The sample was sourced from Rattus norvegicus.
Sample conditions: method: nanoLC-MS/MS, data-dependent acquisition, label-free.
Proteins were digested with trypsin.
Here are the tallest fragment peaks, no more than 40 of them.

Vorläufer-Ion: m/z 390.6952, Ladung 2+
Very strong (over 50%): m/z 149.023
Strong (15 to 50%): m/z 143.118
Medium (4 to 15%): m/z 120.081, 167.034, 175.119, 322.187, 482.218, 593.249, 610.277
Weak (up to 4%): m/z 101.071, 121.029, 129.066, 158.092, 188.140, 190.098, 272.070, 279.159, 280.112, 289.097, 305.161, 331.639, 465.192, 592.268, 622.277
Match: VAAGC[Carbamidomethyl]FR
Est. probability: 98%
Molecular formula: C33H53N11O9S
Calculated monoisotopic mass: 779.3748 Da
Precursor error: +1.3 ppm
Intensity explained: 44%
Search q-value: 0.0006
Neutral mass: 779.376 Da
Fragment ions: 101.071 = AG-CO internal, 120.081 = Imm-F, 129.066 = AG internal, 143.118 = a2, 158.092 = y1-NH3, 175.119 = y1, 289.097 = AGC[Carbamidomethyl] internal, 305.161 = y2-NH3, 322.187 = y2, 465.192 = y3-NH3, 482.218 = y3, 593.249 = y5-NH3, 610.277 = y5